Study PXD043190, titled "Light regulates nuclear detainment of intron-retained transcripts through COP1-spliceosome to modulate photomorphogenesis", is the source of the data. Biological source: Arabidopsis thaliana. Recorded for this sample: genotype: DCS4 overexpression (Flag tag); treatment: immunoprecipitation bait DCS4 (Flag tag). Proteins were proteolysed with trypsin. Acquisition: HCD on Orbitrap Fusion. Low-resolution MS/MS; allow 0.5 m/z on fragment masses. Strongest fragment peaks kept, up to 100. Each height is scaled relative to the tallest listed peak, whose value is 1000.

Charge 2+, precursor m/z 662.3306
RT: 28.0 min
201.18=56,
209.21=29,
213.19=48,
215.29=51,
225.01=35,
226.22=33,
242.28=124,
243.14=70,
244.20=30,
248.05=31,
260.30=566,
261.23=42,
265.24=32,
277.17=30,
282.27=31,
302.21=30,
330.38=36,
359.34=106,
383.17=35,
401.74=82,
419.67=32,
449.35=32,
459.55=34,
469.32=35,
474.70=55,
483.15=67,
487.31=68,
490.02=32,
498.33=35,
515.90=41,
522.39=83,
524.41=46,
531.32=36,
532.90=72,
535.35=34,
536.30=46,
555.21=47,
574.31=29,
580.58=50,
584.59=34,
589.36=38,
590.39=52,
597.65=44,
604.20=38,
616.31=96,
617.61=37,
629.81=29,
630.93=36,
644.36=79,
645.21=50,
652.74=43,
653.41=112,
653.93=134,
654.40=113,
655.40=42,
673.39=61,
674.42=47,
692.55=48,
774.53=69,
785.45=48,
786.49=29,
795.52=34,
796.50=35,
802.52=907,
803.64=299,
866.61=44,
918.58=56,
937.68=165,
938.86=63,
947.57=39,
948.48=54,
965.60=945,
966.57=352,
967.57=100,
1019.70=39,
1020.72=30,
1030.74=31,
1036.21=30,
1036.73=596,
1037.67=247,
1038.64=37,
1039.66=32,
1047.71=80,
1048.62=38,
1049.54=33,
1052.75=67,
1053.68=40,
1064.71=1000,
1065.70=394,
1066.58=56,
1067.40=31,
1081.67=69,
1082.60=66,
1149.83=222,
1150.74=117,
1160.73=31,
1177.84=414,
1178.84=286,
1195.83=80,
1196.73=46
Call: RSNEEGEYVLK 99%
Modified residues: none
Calculated monoisotopic mass: 1322.6466 Da
Precursor mass error: +0.0 ppm
Matched intensity: 58%
Neutral mass: 1322.647 Da
Stretches of unproven order: R1-N3
Peak identities:
y2 +LK	260.30
y3 +V	359.34
y4 +Y	522.39
y8	966.57
b4	487.31
b5 +E	616.31
b6 +G	673.39
b7 +E	802.52
b7^2	401.74
b8 +Y	965.60
b9 +V	1064.71
b10 +L	1177.84
y2-H2O	242.28
b4-H2O	469.32
b7-NH3	785.45
b8-H2O	947.57
b9-NH3	1047.71
a3	330.38
prec-H2O^2	653.41
b7-NH3+i	786.49
b7+i	803.64
y8+i	967.57
b9-NH3+i	1048.62
b9+i	1065.70
b10+i	1178.84